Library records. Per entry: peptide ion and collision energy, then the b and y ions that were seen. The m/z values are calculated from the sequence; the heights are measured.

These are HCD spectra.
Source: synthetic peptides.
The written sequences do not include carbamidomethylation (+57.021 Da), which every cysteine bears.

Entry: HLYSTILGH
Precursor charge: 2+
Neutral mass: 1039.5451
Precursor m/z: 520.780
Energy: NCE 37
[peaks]
156.077 ... 1000 "y1"
213.098 ... 500 "y2"
251.150 ... 450 "b2"
326.182 ... 180 "y3"
414.214 ... 80 "b3"
439.266 ... 30 "y4"
501.246 ... 10 "b4"
602.293 ... 60 "b5"
627.346 ... 40 "y6"
715.377 ... 40 "b6"
790.409 ... 60 "y7"
828.461 ... 10 "b7"
885.483 ... 10 "b8"
903.493 ... 20 "y8"

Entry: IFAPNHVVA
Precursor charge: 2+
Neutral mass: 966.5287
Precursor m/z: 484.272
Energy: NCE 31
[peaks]
189.123 ... 100 "y2"
261.160 ... 1000 "b2"
318.677 ... 110 "y6²⁺"
332.197 ... 110 "b3"
340.679 ... 90 "b6²⁺"
354.195 ... 30 "y7²⁺"
390.214 ... 30 "b7²⁺"
425.251 ... 150 "y4"
539.294 ... 90 "y5"
636.346 ... 480 "y6"
680.352 ... 110 "b6"
707.383 ... 690 "y7"
779.420 ... 60 "b7"
854.452 ... 240 "y8"

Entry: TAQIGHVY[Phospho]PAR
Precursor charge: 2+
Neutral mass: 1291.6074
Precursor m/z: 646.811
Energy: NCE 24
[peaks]
173.092 ... 50 "b2"
175.119 ... 270 "y1"
301.151 ... 390 "b3"
343.209 ... 170 "y3"
411.687 ... 60 "y6²⁺"
414.235 ... 70 "b4"
440.197 ... 170 "y7²⁺"
471.256 ... 180 "b5"
496.739 ... 340 "y8²⁺"
560.769 ... 370 "y9²⁺"
586.238 ... 390 "y4"
596.287 ... 190 "y10²⁺"
608.315 ... 210 "b6"
685.307 ... 290 "y5"
707.383 ... 90 "b7"
822.366 ... 340 "y6"
879.387 ... 1000 "y7"
950.413 ... 250 "b8"
992.471 ... 330 "y8"

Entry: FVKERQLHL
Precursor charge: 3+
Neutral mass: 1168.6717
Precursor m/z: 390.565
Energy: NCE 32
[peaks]
132.102 ... 229 "y1"
247.144 ... 86 "b2"
269.161 ... 600 "y2"
382.245 ... 29 "y3"
394.724 ... 71 "b6²⁺"
398.227 ... 100 "y6²⁺"
451.266 ... 29 "b7²⁺"
462.275 ... 1000 "y7²⁺"
511.809 ... 586 "y8²⁺"
519.796 ... 57 "b8²⁺"
660.383 ... 43 "b5"
666.405 ... 143 "y5"
788.441 ... 57 "b6"
795.447 ... 357 "y6"
901.525 ... 71 "b7"
923.542 ... 71 "y7"

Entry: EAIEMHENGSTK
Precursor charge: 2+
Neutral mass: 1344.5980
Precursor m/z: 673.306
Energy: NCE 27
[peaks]
147.113 ... 310 "y1"
201.087 ... 740 "b2"
248.160 ... 310 "y2"
314.171 ... 310 "b3"
386.683 ... 220 "y7²⁺"
443.214 ... 300 "b4"
452.203 ... 210 "y8²⁺"
506.257 ... 220 "y5"
516.724 ... 330 "y9²⁺"
573.266 ... 720 "y10²⁺"
608.785 ... 500 "y11²⁺"
635.299 ... 490 "y6"
711.313 ... 220 "b6"
772.358 ... 1000 "y7"
903.399 ... 730 "y8"
1032.442 ... 860 "y9"
1145.526 ... 230 "y10"

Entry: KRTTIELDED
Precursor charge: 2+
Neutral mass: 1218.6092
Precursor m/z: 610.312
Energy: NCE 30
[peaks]
134.045 ... 104 "y1"
263.087 ... 167 "y2"
285.203 ... 31 "b2"
300.695 ... 10 "b5²⁺"
365.216 ... 115 "b6²⁺"
378.114 ... 135 "y3"
421.758 ... 177 "b7²⁺"
479.272 ... 1000 "b8²⁺"
491.198 ... 52 "y4"
543.793 ... 427 "b9²⁺"
600.383 ... 250 "b5"
620.241 ... 31 "y5"
729.425 ... 573 "b6"
842.509 ... 375 "b7"
957.536 ... 604 "b8"
1086.579 ... 62 "b9"
1091.521 ... 31 "y9"

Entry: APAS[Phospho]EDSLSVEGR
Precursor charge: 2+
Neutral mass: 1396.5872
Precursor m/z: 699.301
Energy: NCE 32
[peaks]
169.097 ... 850 "b2"
175.119 ... 170 "y1"
232.140 ... 580 "y2"
240.134 ... 280 "b3"
361.183 ... 410 "y3"
460.251 ... 270 "y4"
547.283 ... 960 "y5"
651.202 ... 110 "b6"
660.367 ... 420 "y6"
663.782 ... 990 "y12²⁺"
747.400 ... 1000 "y7"
862.427 ... 970 "y8"
991.469 ... 500 "y9"
1158.467 ... 270 "y10"
1229.505 ... 140 "y11"